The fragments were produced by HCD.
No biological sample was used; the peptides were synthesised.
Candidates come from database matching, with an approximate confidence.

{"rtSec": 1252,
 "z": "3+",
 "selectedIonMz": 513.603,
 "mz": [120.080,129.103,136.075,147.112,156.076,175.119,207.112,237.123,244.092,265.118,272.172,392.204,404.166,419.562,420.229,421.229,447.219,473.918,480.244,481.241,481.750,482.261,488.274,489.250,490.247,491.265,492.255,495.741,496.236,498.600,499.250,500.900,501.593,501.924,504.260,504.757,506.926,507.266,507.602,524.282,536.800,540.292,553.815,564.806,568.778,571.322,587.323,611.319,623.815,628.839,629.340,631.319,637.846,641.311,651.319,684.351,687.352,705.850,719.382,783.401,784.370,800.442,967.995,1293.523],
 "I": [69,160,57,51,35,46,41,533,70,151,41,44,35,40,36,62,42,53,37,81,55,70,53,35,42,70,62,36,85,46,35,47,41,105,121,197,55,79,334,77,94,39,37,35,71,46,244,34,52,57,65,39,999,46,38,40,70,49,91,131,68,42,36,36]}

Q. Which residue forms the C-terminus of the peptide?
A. Lysine, written K.

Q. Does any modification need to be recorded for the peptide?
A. None.

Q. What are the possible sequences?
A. TYTTGSKLFQHQK
Chance of being right: 99%
Other candidates: none

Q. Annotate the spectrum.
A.
147.11: y(1)
540.29: y(4)
687.35: y(5)
800.44: y(6)
536.80: y(9)++
587.32: y(10)++
637.85: y(11)++
719.38: y(12)++
265.12: b(2)
129.10: y(1)-H2O
783.40: y(6)-NH3
392.20: y(6)-NH3++
628.84: y(11)-H2O++
629.34: y(11)-NH3++
491.27: b(9)-H2O++
623.82: b(11)-H2O++
237.12: a(2)
507.60: p-H2O+++
120.08: imm F
136.08: imm Y

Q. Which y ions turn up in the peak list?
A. y1, y4, y5, y6, y9, y10, y11 and y12.